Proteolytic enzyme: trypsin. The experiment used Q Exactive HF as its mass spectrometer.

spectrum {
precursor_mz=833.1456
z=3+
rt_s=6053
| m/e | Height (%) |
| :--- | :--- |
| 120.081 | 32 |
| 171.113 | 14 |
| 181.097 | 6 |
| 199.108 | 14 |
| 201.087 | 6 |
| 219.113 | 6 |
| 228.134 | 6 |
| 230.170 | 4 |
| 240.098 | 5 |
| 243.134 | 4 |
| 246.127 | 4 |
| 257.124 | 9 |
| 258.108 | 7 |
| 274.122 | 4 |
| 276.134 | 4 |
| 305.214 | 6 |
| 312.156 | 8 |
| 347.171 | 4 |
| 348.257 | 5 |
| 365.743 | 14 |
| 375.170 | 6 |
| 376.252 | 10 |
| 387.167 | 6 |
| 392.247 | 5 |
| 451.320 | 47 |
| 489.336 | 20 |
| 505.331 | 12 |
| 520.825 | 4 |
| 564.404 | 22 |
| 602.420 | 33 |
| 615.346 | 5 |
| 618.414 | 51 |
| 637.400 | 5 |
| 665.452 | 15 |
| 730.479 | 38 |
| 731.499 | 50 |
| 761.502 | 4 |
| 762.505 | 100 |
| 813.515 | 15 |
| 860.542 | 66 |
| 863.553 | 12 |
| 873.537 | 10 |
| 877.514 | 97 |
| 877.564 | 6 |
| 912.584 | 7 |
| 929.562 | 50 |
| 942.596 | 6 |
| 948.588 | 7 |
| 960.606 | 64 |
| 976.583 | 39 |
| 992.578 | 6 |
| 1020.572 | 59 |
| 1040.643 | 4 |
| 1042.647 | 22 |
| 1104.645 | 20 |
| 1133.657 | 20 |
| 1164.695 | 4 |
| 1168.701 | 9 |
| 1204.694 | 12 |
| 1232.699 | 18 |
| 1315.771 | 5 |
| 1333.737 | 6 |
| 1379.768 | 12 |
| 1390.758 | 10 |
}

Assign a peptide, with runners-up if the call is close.
1) (tmtpro)-SLILEC(cam)IAEGFPTPTIK(tmtpro) 0.99

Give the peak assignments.
y1 = 451.32, y2 = 564.40, y3 = 665.45, y4 = 762.51, y5 = 863.55, y6 = 960.61, y8 = 1164.70, b1 = 392.25, b2 = 505.33, b3 = 618.41, b4 = 731.50, b5 = 860.54, b6 = 1020.57, b7 = 1133.66, b8 = 1204.69, b9 = 1333.74, b10 = 1390.76, y6-H2O = 942.60, a6 = 992.58, int. PT-CO = 171.11, int. PT-H2O = 181.10, int. PT = 199.11, int. AE = 201.09, int. AEG-H2O = 240.10, int. LE = 243.13, int. C(cam)I-CO = 246.13, int. AEG = 258.11, int. C(cam)I = 274.12, Imm-F = 120.08, cleaved tag = 305.21

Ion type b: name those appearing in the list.
b1, b2, b3, b4, b5, b6, b7, b8, b9 and b10.

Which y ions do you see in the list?
y1, y2, y3, y4, y5, y6 and y8.

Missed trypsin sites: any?
No.

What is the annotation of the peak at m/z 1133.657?
m/z 1133.657 represents b7, namely the first 7 residues (SLILECI), charge 1+.